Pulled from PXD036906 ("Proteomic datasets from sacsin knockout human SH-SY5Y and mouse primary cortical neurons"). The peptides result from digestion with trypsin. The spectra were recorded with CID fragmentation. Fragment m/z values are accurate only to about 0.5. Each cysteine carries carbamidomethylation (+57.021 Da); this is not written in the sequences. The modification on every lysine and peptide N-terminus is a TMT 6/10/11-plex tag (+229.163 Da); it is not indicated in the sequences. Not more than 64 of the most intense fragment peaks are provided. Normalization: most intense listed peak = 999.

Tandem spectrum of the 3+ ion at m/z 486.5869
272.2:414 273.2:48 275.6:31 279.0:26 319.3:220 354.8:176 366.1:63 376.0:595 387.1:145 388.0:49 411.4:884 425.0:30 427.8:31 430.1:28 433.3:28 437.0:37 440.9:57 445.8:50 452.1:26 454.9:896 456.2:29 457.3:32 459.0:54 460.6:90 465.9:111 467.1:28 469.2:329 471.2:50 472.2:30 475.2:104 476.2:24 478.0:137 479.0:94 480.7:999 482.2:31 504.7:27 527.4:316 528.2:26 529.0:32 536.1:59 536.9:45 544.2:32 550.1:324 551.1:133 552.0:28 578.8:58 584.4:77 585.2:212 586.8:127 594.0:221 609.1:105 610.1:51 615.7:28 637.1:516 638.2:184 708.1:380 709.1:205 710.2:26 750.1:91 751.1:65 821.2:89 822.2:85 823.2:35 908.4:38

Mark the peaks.
| m/z | ion |
|---|---|
| 272.2 | y2 |
| 387.1 | y3 |
| 550.1 | y4 |
| 637.1 | y5 |
| 319.3 | y5^2 |
| 750.1 | y6 |
| 376.0 | y6^2 |
| 425.0 | y7^2 |
| 609.1 | b3 |
| 708.1 | b4 |
| 354.8 | b4^2 |
| 821.2 | b5 |
| 411.4 | b5^2 |
| 908.4 | b6 |
| 454.9 | b6^2 |
| 594.0 | b8^2 |
| 527.4 | b7-18^2 |
| 480.7 | prec-18^3 |
| 388.0 | y3 13C |
| 551.1 | y4 13C |
| 610.1 | b3 13C |
| 638.2 | y5 13C |
| 709.1 | b4 13C |

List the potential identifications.
ESYVLSYDPR
How sure: very strong, 99%
Also possible: -

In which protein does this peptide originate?
Endonuclease G, mitochondrial (Endog, O08600), residues 76 to 85.

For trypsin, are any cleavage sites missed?
No, none.

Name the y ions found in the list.
y2, y3, y4, y5, y6 and y7.